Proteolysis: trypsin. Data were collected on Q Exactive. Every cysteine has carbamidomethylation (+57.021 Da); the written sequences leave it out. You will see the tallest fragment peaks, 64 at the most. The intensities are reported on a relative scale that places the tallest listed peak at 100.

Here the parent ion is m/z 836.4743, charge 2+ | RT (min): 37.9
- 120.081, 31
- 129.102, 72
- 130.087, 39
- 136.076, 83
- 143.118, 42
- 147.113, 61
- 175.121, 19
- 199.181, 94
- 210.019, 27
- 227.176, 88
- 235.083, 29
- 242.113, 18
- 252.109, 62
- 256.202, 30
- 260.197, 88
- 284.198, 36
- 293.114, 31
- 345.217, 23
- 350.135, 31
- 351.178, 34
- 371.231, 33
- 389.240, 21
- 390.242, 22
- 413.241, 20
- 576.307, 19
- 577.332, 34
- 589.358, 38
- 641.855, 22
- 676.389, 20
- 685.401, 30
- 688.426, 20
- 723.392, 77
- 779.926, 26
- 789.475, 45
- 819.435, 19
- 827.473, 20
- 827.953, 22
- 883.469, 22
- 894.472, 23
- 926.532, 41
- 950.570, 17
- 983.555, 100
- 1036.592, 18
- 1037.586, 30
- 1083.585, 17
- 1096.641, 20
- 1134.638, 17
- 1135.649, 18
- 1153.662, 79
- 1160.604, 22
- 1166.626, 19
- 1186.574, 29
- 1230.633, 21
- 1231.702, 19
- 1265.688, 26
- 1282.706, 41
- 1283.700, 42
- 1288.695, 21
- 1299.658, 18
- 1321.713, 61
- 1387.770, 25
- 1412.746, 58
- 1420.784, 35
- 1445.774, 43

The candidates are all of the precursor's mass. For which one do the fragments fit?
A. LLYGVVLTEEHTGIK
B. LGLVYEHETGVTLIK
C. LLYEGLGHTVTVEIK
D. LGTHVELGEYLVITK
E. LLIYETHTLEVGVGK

The answer is LLYEGLGHTVTVEIK, option C.

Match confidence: 99%
Identified fragments: y9 at 983.555 | a2 at 199.181 | y2 at 260.197 | b2 at 227.176 | imm. Y at 136.076 | y11 at 1153.662 | y13^2 at 723.392 | y1-H2O at 129.102 | y1 at 147.113 | b13 at 1412.746 | y7 at 789.475 | y13 at 1445.774 | b12 at 1283.700 | y12 at 1282.706 | y8 at 926.532 | y1-NH3 at 130.087 | y5 at 589.358 | y11^2 at 577.332 | y3-H2O at 371.231 | internal-YE at 293.114 | internal-YEG at 350.135 | y14^2 at 779.926 | b12-H2O at 1265.688 | b3 at 390.242 | b8 at 883.469 | prec-NH3^2 at 827.953 | y12^2 at 641.855 | y3 at 389.240 | prec-H2O^2 at 827.473 | y6 at 688.426 | y10 at 1096.641 | b11-H2O at 1166.626 | b5 at 576.307 | y11-H2O at 1135.649 | b10 at 1083.585